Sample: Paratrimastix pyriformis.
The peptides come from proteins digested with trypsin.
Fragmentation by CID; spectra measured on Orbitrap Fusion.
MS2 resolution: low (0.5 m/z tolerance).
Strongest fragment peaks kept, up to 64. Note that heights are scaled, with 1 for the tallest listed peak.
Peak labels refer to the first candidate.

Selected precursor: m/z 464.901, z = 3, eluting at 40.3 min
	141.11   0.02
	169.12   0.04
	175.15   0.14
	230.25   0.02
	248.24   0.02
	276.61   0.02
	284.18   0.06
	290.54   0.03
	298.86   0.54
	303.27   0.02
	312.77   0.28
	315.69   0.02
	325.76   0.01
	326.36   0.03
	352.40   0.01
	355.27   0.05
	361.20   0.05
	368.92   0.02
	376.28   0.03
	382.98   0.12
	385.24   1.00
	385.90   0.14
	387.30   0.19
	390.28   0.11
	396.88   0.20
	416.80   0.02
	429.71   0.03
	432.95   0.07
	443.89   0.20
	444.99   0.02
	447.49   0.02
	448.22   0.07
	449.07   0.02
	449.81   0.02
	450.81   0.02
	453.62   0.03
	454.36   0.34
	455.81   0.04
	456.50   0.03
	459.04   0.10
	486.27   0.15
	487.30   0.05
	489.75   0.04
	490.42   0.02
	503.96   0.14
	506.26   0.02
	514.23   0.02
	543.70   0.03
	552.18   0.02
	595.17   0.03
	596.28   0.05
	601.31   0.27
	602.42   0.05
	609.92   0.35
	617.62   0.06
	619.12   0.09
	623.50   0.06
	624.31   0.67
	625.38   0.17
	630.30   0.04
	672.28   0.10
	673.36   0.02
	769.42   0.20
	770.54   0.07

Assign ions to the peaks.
{"y1": 175.15, "y3": 387.30, "y4": 486.27, "y5": 601.31, "y6": 672.28, "y7": 769.42, "y7^2+": 385.24, "b1": 390.28, "b3": 624.31, "b3^2+": 312.77, "b4^2+": 361.20, "b5^2+": 396.88, "b6^2+": 454.36, "b7^2+": 503.96, "b9^2+": 609.92, "a3": 596.28, "p-18^3+": 459.04, "y5 isotope": 602.42, "b3 isotope": 625.38, "y6 isotope": 673.36, "y7 isotope": 770.54}

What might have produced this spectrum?
[TMT6plex]-C[Carbamidomethyl]PHPADVPDR
Conf.: high, 99%

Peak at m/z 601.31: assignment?
The ion y5 accounts for m/z 601.31: the last 5 residues (DVPDR), charge 1+.

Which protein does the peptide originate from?
Gramicidin biosynthesis protein (PAPYR_4027, A0ABQ8UL74), residues 188 to 197.

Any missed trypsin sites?
Count: 0.